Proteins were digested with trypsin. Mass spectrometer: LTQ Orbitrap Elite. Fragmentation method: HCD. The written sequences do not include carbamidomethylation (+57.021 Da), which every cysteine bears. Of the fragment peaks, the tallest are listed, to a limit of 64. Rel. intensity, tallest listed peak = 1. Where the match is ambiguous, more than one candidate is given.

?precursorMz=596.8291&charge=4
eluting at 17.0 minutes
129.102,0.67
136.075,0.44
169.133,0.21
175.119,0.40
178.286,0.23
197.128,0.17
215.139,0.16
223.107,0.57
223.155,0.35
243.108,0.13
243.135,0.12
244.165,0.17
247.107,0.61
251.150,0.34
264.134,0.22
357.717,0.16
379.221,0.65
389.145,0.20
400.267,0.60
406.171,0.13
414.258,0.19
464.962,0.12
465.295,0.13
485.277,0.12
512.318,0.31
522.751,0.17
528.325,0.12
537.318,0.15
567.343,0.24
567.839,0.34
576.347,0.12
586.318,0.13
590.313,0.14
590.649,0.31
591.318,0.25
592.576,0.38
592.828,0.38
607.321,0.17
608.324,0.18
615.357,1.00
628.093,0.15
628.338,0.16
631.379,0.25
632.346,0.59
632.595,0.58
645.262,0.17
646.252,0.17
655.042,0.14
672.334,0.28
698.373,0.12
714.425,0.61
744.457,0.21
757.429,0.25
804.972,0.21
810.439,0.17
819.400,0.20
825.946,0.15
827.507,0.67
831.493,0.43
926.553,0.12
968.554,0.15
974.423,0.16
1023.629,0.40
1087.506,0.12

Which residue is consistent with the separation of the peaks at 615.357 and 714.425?
Here the gap is 99.068, a match for valine (V) with its residue mass of 99.068.

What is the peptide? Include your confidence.
- QYNQEITDLKQPVLVSQPKR [0.99]

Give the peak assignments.
* 136.075 = imm(Y)
* 169.133 = PV-CO internal
* 175.119 = y1
* 197.128 = PV internal
* 215.139 = IT internal
* 243.108 = NQ internal
* 243.135 = EI internal
* 264.134 = a2
* 357.717 = y6++
* 389.145 = b3-NH3
* 400.267 = y3
* 406.171 = b3
* 414.258 = y7++
* 464.962 = y12+++
* 465.295 = y12+++ iso1
* 512.318 = y9++
* 528.325 = y4
* 567.343 = y10-H2O++
* 567.839 = y10-NH3++
* 576.347 = y10++
* 592.576 = precursor-NH3++++
* 592.828 = precursor-NH3++++ iso1
* 615.357 = y5
* 645.262 = b5-H2O
* 646.252 = b5-NH3
* 672.334 = b11-H2O++
* 714.425 = y6
* 804.972 = y14++
* 827.507 = y7
* 974.423 = b8-H2O
* 1023.629 = y9
* 1087.506 = b9-H2O

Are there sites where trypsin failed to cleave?
No cut occurred after K10 and K19, so the count is 2.

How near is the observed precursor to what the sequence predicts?
m/z calculated: 596.8288. Resulting error: +0.6 ppm.

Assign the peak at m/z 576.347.
m/z: 576.347 | Ion: y10++ | Description: the last 10 residues (QPVLVSQPKR), charge 2+

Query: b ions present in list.
b3.